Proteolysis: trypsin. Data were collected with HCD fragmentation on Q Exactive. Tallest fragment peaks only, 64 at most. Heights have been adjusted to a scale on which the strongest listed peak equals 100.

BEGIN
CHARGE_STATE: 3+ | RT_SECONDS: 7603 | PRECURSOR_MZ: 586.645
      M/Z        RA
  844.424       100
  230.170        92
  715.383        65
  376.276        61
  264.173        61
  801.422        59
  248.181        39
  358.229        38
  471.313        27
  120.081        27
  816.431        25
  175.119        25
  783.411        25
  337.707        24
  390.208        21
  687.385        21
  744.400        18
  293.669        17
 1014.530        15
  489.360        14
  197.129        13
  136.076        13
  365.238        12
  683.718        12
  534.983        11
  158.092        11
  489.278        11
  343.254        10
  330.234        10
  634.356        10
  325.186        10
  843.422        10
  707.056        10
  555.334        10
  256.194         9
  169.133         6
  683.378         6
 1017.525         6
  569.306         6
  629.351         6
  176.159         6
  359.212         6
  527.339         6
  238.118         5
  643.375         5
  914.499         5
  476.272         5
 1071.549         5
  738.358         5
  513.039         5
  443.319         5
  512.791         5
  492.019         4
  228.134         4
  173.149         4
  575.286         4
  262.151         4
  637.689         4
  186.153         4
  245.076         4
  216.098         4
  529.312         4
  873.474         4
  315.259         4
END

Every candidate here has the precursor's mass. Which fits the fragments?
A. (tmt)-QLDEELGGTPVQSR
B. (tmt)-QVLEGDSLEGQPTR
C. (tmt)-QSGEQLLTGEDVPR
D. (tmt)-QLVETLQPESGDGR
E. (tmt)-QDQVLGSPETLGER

It is A, (tmt)-QLDEELGGTPVQSR.

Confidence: high
Assignments: {"y1": 175.119, "y2": 262.151, "y3": 390.208, "y4": 489.278, "y5²⁺": 293.669, "y6": 687.385, "y7": 744.400, "y8": 801.422, "y9": 914.499, "b1": 358.229, "b2": 471.313, "b4": 715.383, "b5": 844.424, "b7": 1014.530, "b8": 1071.549, "y1-NH3": 158.092, "y8-H2O": 783.411, "a1": 330.234, "a2": 443.319, "a5": 816.431, "internal PV-CO": 169.133, "internal PV": 197.129, "internal QS": 216.098, "internal VQ": 228.134, "internal DE": 245.076, "internal PVQ": 325.186, "cleaved tag": 230.170}